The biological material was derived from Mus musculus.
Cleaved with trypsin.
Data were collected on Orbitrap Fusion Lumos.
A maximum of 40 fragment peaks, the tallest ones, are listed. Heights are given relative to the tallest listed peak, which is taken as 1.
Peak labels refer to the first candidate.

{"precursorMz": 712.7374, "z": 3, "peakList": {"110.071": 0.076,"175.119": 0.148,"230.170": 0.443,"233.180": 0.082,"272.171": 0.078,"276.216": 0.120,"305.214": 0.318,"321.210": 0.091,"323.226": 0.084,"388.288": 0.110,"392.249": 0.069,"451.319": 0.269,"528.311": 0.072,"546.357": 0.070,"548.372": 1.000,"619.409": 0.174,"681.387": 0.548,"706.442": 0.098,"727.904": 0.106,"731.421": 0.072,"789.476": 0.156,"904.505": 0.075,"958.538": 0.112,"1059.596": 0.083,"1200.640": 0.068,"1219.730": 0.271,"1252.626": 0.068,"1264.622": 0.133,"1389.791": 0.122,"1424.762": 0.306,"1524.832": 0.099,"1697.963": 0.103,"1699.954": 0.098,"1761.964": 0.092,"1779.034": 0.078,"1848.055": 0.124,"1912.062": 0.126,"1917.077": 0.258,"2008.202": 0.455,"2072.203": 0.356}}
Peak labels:
- y1, 451.319
- y2, 548.372
- y3, 619.409
- y4, 706.442
- b4(2+), 528.311
- y5-CH4SO, 789.476
- y6-CH4SO, 904.505
- b6-CH4SO, 1219.730
- b9-CH4SO, 1524.832
- cleaved tag, 305.214
Putative peptide: (tmtpro)-M(ox)K(tmtpro)GNLDM(ox)SAPK(tmtpro), probability 99%
Modified residues: a TMTpro tag on the N-terminus, oxidation on M1, a TMTpro tag on K2, oxidation on M7 and a TMTpro tag on K11 | Elemental formula: C73[13C]21H161N17[15N]6O27S2 | Calculated mass: 2135.1900 Da | Share of listed intensity explained: 35% | Backbone bonds with an ion: 5 of 10 | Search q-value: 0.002 | Neutral mass: 2135.190 Da